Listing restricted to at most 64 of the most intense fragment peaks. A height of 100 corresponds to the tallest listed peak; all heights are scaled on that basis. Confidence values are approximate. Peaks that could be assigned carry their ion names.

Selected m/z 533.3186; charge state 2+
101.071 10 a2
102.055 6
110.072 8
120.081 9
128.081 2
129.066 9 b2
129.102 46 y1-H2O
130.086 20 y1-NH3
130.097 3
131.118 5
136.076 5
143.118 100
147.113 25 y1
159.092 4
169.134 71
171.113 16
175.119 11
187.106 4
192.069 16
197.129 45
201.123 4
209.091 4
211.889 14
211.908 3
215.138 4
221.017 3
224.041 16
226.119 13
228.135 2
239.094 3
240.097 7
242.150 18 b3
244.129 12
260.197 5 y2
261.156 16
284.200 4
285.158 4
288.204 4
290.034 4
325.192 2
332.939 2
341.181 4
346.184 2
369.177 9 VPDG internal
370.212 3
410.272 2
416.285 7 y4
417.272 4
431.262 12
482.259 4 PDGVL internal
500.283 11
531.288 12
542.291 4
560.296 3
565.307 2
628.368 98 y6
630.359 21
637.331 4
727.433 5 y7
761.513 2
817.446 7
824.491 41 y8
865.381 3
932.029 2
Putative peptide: AGLPVPDGVLK
Chance of being right: 0.99
Molecular formula: C49H84N12O14 | Mass error: -0.3 ppm | Bonds covered: 7 of 10 | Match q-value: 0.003 | Precursor neutral mass: 1064.623 Da | Specificity: one end was not made by the enzyme

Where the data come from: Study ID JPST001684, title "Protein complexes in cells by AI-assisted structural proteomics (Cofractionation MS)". Species of origin: Bacillus subtilis subsp. subtilis str. 168. Sample conditions: strain: 168. The peptides come from proteins digested with trypsin. MS/MS acquired on Q Exactive.